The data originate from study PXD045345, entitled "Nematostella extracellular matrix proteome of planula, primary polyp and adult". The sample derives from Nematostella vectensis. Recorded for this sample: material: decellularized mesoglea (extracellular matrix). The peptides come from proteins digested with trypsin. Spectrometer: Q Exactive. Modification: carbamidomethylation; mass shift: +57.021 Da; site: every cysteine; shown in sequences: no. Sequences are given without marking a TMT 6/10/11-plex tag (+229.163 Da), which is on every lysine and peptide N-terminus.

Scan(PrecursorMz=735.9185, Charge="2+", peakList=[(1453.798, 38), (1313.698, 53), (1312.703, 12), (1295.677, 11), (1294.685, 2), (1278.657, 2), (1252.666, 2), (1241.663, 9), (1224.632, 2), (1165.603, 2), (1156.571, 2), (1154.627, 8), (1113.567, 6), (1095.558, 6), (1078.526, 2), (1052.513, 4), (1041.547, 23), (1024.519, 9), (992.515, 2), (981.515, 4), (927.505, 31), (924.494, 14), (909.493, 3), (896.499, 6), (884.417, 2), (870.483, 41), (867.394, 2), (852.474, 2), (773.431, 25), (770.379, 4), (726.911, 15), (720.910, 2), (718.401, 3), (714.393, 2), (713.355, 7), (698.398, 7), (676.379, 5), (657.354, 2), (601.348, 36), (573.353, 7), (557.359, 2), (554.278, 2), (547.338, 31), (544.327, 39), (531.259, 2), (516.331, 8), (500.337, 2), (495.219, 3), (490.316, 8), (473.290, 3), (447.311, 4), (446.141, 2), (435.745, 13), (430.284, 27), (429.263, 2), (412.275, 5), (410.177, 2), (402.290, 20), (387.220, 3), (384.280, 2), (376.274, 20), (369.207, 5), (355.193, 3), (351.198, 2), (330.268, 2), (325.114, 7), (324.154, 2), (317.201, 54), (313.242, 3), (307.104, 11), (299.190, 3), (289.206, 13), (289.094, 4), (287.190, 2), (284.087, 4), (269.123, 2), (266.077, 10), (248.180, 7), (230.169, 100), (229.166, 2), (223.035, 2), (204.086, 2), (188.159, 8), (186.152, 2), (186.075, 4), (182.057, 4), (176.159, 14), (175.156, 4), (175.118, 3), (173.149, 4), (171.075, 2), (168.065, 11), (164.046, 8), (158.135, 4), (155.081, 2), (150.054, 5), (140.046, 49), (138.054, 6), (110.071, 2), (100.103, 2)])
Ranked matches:
#1 SINGPPEGNK (high)
Chemical formula: C58[13C]8H109N15[15N]2O20 | Mass error: -1.3 ppm | Source protein: Mitochondrial Rho GTPase (NEMVEDRAFT_v1g113475, A7SCK4) | Residues: 559-568 | Precursor neutral mass: 1469.822 Da | Order not shown by the fragments: none
Labelled peaks: 230.169 = intact tag, 317.201 = b1+, 870.483 = y6+, 544.327 = b3+, 601.348 = b4+, 547.338 = y3+, 927.505 = y7+, 430.284 = b2+, 773.431 = y5+, 1041.547 = y8+, 402.290 = a2+, 376.274 = y1+, 726.911 = precursor-H2O++, 924.494 = b7+, 289.206 = a1+, 435.745 = y6++, 1024.519 = y8-NH3+, 490.316 = y2+, 1154.627 = y9+, 516.331 = a3+, 698.398 = b5+, 573.353 = a4+, 1095.558 = b9+, 896.499 = a7+, 676.379 = y4+, 412.275 = b2-H2O+, 981.515 = b8+, 473.290 = y2-NH3+, 495.219 = internal-PPEGN, 387.220 = y5++, 909.493 = y7-H2O+, 155.081 = internal-GP, 269.123 = internal-NGP, 852.474 = y6-H2O+, 324.154 = internal-PPE, 1078.526 = b9-NH3+